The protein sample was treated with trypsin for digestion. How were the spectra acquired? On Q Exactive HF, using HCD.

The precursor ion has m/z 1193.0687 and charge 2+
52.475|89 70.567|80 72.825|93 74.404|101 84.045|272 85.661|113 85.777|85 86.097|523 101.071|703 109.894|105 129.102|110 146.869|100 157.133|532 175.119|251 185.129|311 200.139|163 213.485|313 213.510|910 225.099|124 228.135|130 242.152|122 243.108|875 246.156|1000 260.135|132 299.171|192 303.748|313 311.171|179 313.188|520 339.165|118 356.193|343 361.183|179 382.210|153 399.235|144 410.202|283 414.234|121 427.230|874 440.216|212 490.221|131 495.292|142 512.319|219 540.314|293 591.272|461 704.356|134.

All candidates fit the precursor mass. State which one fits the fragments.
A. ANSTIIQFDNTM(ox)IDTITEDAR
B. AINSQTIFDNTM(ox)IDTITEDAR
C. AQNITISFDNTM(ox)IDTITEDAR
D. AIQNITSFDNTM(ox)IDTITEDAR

Pick D, AIQNITSFDNTM(ox)IDTITEDAR. Series b and y, matched ions: 6 for A, 8 for B, 7 for C and 10 for D.

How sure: 0.99
Peaks accounted for:
mz,ion
175.119,y(1) +R
246.156,y(2) +A
361.183,y(3) +D
490.221,y(4) +E
591.272,y(5) +T
704.356,y(6) +I
185.129,b(2) +AI
313.188,b(3) +Q
427.230,b(4) +N
540.314,b(5) +I
410.202,b(4)-NH3
157.133,a(2)
399.235,a(4)
512.319,a(5)
200.139,NI-CO internal
228.135,NI internal
242.152,IQ internal
243.108,QN internal
356.193,IQN internal
84.045,imm E-H2O
86.097,imm L/I
101.071,imm Q